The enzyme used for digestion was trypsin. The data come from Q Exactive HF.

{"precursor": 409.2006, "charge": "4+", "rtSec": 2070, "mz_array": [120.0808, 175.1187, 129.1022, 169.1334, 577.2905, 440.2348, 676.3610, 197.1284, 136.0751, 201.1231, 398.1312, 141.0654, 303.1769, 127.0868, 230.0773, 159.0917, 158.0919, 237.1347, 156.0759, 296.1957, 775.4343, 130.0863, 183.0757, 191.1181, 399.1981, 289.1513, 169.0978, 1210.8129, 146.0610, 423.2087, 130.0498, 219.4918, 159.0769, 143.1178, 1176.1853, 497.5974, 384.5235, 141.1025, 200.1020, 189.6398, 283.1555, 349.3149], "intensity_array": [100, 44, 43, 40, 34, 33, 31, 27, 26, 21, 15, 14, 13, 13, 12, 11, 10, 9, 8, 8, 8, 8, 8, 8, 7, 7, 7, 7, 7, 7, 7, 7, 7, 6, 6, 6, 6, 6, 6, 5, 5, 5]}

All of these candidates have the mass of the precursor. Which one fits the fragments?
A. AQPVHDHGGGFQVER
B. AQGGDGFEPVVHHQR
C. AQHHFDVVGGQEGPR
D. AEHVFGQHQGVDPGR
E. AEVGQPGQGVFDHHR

B, which is AQGGDGFEPVVHHQR.

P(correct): 99%
Ion assignments: 120.0808 (Imm-F), 158.0919 (y1-17), 169.1334 (int(PV-28)), 175.1187 (y1), 183.0757 (b2-17), 197.1284 (int(PV)), 200.1020 (b2), 230.0773 (int(GGD)), 237.1347 (int(VH)), 289.1513 (y4(2+)), 296.1957 (int(PVV)), 303.1769 (y2), 423.2087 (y3-17), 440.2348 (y3), 577.2905 (y4), 676.3610 (y5), 775.4343 (y6)